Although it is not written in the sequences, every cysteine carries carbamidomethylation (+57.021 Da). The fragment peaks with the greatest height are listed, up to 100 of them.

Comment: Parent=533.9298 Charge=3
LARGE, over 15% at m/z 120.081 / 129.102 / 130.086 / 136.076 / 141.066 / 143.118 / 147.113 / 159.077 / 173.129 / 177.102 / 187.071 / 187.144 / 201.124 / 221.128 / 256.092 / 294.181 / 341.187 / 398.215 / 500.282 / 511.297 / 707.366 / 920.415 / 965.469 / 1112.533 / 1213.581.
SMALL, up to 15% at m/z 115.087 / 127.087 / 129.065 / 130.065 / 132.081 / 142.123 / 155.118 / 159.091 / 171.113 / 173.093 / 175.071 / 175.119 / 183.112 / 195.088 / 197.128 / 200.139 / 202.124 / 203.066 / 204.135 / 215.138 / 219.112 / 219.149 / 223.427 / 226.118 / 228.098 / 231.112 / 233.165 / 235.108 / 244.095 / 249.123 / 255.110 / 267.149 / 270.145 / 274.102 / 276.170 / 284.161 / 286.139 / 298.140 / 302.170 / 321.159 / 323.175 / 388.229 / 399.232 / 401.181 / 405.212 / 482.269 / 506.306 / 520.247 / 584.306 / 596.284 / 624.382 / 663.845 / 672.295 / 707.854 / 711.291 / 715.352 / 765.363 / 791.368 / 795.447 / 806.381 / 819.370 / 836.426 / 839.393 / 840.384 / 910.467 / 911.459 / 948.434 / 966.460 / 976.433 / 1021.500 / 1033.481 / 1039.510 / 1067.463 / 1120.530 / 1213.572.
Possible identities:
1. ADSLTFEERQEFK	90%
PTMs: none | Precursor error: +6.2 ppm | Matched intensity: 37% | Bond coverage: 8 of 12 | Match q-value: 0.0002 | Residues the ladder does not order: A1-D2, E8-E11
Peak assignments: 120.081 (imm(F)), 129.102 (y(1)-18), 130.086 (y(1)-17), 147.113 (y(1)), 159.077 (a(2)), 187.071 (b(2)), 256.092 (b(3)-18), 274.102 (b(3)), 276.170 (y(2)-18), 284.161 (internal-SLT-18), 294.181 (y(2)), 302.170 (internal-SLT), 405.212 (y(3)-18), 663.845 (y(10)(2+)), 836.426 (y(6)), 948.434 (y(7)-17), 965.469 (y(7)), 1112.533 (y(8)), 1213.581 (y(9))

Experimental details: The specimen is from Verticillium dahliae JR2. The digesting enzyme was trypsin. The mass spectrometer was Q Exactive HF. The peak lists were processed by MaxQuant, which moves fragments of known charge to their 1+ m/z.